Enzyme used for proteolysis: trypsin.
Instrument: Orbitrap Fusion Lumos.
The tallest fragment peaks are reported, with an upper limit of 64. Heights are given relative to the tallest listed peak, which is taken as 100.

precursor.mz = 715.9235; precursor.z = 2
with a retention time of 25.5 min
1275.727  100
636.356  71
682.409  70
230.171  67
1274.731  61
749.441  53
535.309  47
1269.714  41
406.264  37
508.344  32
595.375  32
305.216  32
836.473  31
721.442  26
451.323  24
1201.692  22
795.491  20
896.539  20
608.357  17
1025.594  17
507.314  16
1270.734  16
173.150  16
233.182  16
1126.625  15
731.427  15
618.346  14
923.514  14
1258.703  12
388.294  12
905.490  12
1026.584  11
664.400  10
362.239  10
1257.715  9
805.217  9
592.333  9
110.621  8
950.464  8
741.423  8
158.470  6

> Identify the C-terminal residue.
Lysine (K)

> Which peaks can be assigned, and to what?
b3 = 636.356, y4 = 682.409, b4 = 749.441, b2 = 535.309, b1 = 406.264, y2 = 508.344, y3 = 595.375, tag ion = 305.216, b5 = 836.473, a4 = 721.442, y1 = 451.323, y5 = 795.491, y6 = 896.539, a3 = 608.357, y7 = 1025.594, a2 = 507.314, b4-18 = 731.427, b3-18 = 618.346, b6 = 923.514, b6-18 = 905.490, y4-18 = 664.400

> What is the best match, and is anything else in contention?
[TMTpro]-TETLSSGK[TMTpro], 99%

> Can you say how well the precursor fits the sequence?
The calculated m/z is 715.9210, so the error is +3.6 ppm.

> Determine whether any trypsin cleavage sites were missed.
No site was missed.

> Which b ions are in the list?
b1, b2, b3, b4, b5 and b6.

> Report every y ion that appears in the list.
y1, y2, y3, y4, y5, y6 and y7.